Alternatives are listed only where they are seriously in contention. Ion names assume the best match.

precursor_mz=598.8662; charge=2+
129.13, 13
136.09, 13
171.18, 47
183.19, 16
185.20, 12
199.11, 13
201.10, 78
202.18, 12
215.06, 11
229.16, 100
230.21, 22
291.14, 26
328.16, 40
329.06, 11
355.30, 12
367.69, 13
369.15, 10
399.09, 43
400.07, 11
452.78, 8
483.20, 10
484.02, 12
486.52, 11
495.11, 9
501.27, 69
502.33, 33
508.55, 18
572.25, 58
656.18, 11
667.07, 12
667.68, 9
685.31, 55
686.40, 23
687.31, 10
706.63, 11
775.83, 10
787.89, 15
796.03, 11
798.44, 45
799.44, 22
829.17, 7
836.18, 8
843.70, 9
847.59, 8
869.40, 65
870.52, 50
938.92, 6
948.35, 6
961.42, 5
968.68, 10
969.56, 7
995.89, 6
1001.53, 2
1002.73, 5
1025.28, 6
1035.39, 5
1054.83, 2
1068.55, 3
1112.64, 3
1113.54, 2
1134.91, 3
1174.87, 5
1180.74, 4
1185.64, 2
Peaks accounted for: 129.13: y1-H2O, 201.10: a2, 229.16: b2, 291.14: y3, 328.16: b3, 399.09: b4, 400.07: b4 isotope, 483.20: y5-H2O, 501.27: y5, 572.25: y6, 685.31: y7, 686.40: y7 isotope, 798.44: y8, 799.44: y8 isotope, 869.40: y9, 968.68: y10, 969.56: y10 isotope
Top candidate: DLVAILAPLSGK
Confidence in the match: near certain
Could also be: -
Elemental formula: C55H97N13O16
Calculated monoisotopic mass: 1195.7176 Da
Precursor mass error: +0.2 ppm
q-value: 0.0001
Neutral mass: 1195.718 Da
Stretches of unproven order: D1-L2, P8-L9, S10-K12

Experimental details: Material from Xenopus laevis was analysed. The sample: material: egg extract; extract: biotinylated H3.3 N-terminal tail peptide pull-down, streptavidin beads. Protease used: trypsin. Fragmentation was carried out by HCD, with Orbitrap Fusion as the instrument. Low-resolution MS/MS; allow 0.5 m/z on fragment masses.